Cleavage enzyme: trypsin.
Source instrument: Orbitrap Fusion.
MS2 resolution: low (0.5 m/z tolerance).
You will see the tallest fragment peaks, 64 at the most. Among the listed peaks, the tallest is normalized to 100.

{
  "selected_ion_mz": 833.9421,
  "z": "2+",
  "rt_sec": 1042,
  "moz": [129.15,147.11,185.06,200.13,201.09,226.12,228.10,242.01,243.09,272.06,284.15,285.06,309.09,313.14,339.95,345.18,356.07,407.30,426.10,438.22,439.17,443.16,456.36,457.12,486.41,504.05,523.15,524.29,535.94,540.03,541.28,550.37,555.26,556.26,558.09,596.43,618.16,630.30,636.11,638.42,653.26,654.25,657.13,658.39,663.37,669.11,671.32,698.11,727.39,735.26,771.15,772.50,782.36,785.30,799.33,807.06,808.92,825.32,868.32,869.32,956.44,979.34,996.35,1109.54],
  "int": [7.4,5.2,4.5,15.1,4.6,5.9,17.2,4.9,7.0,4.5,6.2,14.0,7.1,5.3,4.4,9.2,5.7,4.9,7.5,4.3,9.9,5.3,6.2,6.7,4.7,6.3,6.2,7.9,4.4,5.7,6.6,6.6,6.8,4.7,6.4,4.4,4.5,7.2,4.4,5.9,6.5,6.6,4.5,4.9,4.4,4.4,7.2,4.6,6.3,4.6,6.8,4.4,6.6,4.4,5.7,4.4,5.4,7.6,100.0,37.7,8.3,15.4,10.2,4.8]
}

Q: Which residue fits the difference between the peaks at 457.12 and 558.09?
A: A residue mass of 101.05, that of threonine (T), matches the observed gap of 100.97.

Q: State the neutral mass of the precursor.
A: From (m/z − 1.00728) × 2 we get 1665.870 Da.

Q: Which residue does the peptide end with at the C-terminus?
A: Residue: lysine (K).

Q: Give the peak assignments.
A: 868.32: y8, 869.32: y8 iso1, 228.10: b2, 979.34: y9-17, 200.13: a2, 285.06: b3, 996.35: y9, 439.17: b5-18, 345.18: y3, 671.32: b7, 457.12: b5, 782.36: b8-17, 654.25: b7-17, 541.28: b6-17, 653.26: b7-18, 558.09: b6, 356.07: b4, 799.33: b8, 147.11: y1, 1109.54: y10, 657.13: y6-17

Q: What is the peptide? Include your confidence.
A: NIGATTLQPPQNSPTK
Reliability: 99%
Next best: none found

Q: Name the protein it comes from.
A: Without children, isoform B (woc, A8JRE3, Drosophila melanogaster), residues 602 to 617.

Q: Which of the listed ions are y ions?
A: y1, y3, y8, y9 and y10.

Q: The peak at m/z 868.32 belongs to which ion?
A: The ion y8 gives the peak at m/z 868.32; it corresponds to the last 8 residues (PPQNSPTK), charge 1+.